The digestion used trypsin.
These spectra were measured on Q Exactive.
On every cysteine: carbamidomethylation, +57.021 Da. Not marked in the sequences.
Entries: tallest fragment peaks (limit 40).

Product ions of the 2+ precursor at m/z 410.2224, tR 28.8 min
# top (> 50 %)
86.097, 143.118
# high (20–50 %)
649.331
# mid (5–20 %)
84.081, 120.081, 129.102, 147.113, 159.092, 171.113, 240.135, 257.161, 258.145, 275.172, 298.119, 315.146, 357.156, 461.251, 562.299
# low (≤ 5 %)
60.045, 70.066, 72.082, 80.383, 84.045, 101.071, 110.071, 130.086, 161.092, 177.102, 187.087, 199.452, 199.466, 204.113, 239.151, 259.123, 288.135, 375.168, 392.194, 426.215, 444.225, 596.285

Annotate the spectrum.
147.11 y1+ +K | 275.17 y2+ +Q | 461.25 y3+ +W | 562.30 y4+ +T | 649.33 y5+ +S | 171.11 b2+ +GL | 258.15 b3+ +S | 129.10 y1-H2O+ | 130.09 y1-NH3+ | 257.16 y2-H2O+ | 444.23 y3-NH3+ | 240.14 b3-H2O+ | 143.12 a2+ | 288.14 int. TW | 315.15 int. WQ | 357.16 int. STW-H2O | 375.17 int. STW | 60.05 imm S | 84.05 imm Q-NH3 | 84.08 imm K-NH3 | 86.10 imm L/I | 101.07 imm Q | 159.09 imm W

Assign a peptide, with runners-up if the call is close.
GLSTWQK [99%]

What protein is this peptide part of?
Butyryl-CoA:acetate CoA-transferase (cat, A0A0B7GYD7, Treponema phagedenis), residues 409 to 415; the same sequence is also encoded elsewhere (other genes: 1).